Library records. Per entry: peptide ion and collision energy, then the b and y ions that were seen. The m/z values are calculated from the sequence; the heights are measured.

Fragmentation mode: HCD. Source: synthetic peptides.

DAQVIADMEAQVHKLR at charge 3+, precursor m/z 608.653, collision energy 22
187.071 (9) [b2];
315.130 (24) [b3];
414.198 (23) [b4];
490.785 (1) [y8(2+)];
527.282 (9) [b5];
556.306 (4) [y9(2+)];
598.320 (2) [b6];
613.819 (14) [y10(2+)];
649.338 (52) [y11(2+)];
705.880 (100) [y12(2+)];
755.414 (72) [y13(2+)];
819.443 (16) [y14(2+)]

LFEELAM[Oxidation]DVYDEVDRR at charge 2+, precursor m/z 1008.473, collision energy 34
175.119 (63) [y1];
261.160 (47) [b2];
331.220 (100) [y2];
390.202 (29) [b3];
446.247 (4) [y3];
519.245 (48) [b4];
526.262 (56) [y8(2+)];
545.315 (4) [y4];
583.775 (11) [y9(2+)];
632.329 (16) [b5];
674.358 (39) [y5];
692.812 (3) [y11(2+)];
703.366 (14) [b6];
749.354 (9) [y12(2+)];
789.385 (5) [y6];
813.875 (7) [y13(2+)];
878.396 (5) [y14(2+)];
951.931 (3) [y15(2+)];
952.448 (7) [y7];
965.428 (5) [b8];
1051.517 (23) [y8];
1064.497 (2) [b9];
1166.544 (6) [y9];
1313.579 (1) [y10];
1342.587 (1) [b11]

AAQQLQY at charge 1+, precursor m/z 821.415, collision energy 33
143.081 (34) [b2];
182.081 (2) [y1];
271.140 (98) [b3];
310.140 (20) [y2];
399.199 (100) [b4];
423.224 (13) [y3];
512.283 (62) [b5];
551.282 (4) [y4];
640.341 (9) [b6]

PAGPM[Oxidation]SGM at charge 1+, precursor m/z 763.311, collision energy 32
169.097 (10) [b2];
226.119 (25) [b3];
294.112 (7) [y3];
323.171 (7) [b4];
441.147 (6) [y4];
470.207 (31) [b5];
538.200 (100) [y5];
557.239 (11) [b6];
595.221 (67) [y6];
666.259 (21) [y7]

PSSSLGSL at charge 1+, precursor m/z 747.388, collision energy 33
132.102 (15) [y1];
185.092 (95) [b2];
219.134 (18) [y2];
272.124 (58) [b3];
276.155 (29) [y3];
359.156 (100) [b4];
389.239 (11) [y4];
472.240 (56) [b5];
476.271 (15) [y5];
529.262 (38) [b6];
616.294 (33) [b7]

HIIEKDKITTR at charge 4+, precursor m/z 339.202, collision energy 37
175.119 (62) [y1];
251.150 (78) [b2];
276.167 (48) [y2];
364.234 (22) [b3];
368.703 (3) [b6(2+)];
377.214 (100) [y3];
432.751 (3) [b7(2+)];
490.298 (40) [y4];
493.277 (5) [b4];
618.393 (18) [y5];
733.420 (18) [y6]

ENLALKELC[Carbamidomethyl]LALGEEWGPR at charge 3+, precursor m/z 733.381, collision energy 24
175.119 (3) [y1];
244.093 (8) [b2];
272.172 (5) [y2];
329.193 (10) [y3];
357.177 (5) [b3];
415.693 (2) [y7(2+)];
428.214 (5) [b4];
472.235 (12) [y8(2+)];
507.754 (4) [y9(2+)];
515.273 (11) [y4];
536.279 (8) [b9(2+)];
541.298 (9) [b5];
592.821 (13) [b10(2+)];
628.339 (22) [b11(2+)];
644.315 (9) [y5];
684.881 (2) [b12(2+)];
773.358 (13) [y6];
830.379 (100) [y7];
885.964 (4) [y15(2+)];
911.520 (3) [b8];
921.483 (9) [y16(2+)];
935.474 (2) [b16(2+)];
943.463 (41) [y8];
963.985 (1) [b17(2+)];
978.025 (4) [y17(2+)];
1014.500 (18) [y9];
1071.550 (8) [b9];
1127.584 (5) [y10];
1184.634 (6) [b10];
1255.672 (11) [b11];
1287.615 (2) [y11];
1368.755 (3) [b12]

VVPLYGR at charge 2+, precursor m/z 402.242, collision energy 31
175.119 (9) [y1];
199.144 (13) [b2];
232.140 (6) [y2];
303.174 (51) [y5(2+)];
395.204 (71) [y3];
508.288 (55) [y4];
605.341 (100) [y5]

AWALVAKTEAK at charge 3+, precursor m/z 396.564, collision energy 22
147.113 (2) [y1];
218.150 (8) [y2];
258.124 (20) [b2];
324.190 (1) [y6(2+)];
329.161 (2) [b3];
373.724 (11) [y7(2+)];
430.266 (10) [y8(2+)];
448.240 (3) [y4];
465.785 (100) [y9(2+)];
558.824 (31) [y10(2+)];
576.335 (3) [y5];
647.372 (10) [y6];
746.441 (10) [y7];
859.525 (2) [y8]

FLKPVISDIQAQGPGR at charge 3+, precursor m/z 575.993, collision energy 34
165.100 (3) [y3(2+)];
175.119 (12) [y1];
232.140 (4) [y2];
257.640 (2) [y5(2+)];
261.160 (10) [b2];
329.193 (18) [y3];
349.734 (1) [b6(2+)];
357.188 (2) [y7(2+)];
386.215 (77) [y4];
389.255 (4) [b3];
450.763 (13) [b8(2+)];
514.273 (49) [y5];
585.310 (100) [y6];
606.853 (1) [b11(2+)];
698.460 (15) [b6];
713.369 (59) [y7];
733.410 (2) [y14(2+)];
785.492 (3) [b7];
826.453 (7) [y8];
900.519 (60) [b8];
941.480 (4) [y9];
1013.603 (9) [b9];
1028.512 (6) [y10];
1141.596 (3) [y11]